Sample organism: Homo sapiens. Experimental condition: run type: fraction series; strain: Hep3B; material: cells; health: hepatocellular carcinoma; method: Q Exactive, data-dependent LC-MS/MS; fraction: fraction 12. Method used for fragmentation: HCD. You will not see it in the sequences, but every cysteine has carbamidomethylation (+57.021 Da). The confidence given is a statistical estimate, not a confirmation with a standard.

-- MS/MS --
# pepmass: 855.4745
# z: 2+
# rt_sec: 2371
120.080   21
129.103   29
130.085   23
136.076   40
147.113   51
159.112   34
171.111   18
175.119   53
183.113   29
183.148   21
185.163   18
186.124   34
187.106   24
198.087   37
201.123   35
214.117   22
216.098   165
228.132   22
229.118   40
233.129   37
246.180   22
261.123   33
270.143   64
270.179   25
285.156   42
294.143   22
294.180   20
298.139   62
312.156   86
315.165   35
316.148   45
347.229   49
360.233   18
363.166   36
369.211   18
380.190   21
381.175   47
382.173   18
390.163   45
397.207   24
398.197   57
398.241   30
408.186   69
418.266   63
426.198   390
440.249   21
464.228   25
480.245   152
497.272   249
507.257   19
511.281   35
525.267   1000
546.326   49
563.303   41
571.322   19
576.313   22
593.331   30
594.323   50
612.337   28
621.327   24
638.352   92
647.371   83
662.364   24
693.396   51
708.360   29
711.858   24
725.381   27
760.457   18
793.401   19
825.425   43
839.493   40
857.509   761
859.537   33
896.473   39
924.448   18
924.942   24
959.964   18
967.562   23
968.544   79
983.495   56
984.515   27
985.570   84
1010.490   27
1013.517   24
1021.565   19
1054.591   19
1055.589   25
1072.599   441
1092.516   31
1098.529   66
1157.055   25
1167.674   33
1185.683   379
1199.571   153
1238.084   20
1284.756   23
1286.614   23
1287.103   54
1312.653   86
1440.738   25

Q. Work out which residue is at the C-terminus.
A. K (lysine).

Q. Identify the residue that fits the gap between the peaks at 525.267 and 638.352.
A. Here the gap is 113.085, a match for leucine or isoleucine (L/I) with its residue mass of 113.084.

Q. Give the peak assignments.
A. 147.113 y1 | 246.180 y2 | 347.229 y3 | 418.266 y4 | 546.326 y5 | 647.371 y6 | 760.457 y7 | 857.509 y8 | 985.570 y9 | 1072.599 y10 | 1185.683 y11 | 1284.756 y12 | 312.156 b3 | 426.198 b4 | 525.267 b5 | 638.352 b6 | 725.381 b7 | 129.103 y1-H2O | 130.085 y1-NH3 | 839.493 y8-H2O | 967.562 y9-H2O | 968.544 y9-NH3 | 1054.591 y10-H2O | 1167.674 y11-H2O | 294.143 b3-H2O | 408.186 b4-H2O | 507.257 b5-H2O | 621.327 b6-NH3 | 708.360 b7-NH3 | 183.113 a2 | 497.272 a5 | 186.124 int(NV-CO) | 198.087 int(TN-H2O) | 201.123 int(VT) | 214.117 int(NV) | 216.098 int(TN) | 315.165 int(VTN) | 440.249 int(QPLT) | 612.337 int(PLTQAT)

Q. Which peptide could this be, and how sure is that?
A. (pyro)-QVTNVLSQPLTQATVK [0.99]

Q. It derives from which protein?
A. Dolichyl-diphosphooligosaccharide--protein glycosyltransferase subunit 2 (RPN2, P04844), residues 291 to 306.

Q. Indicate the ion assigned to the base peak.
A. The ion b5 accounts for m/z 525.267: the first 5 residues (QVTNV), charge 1+.

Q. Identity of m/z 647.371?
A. The ion y6 gives the peak at m/z 647.371; it corresponds to the last 6 residues (TQATVK), charge 1+.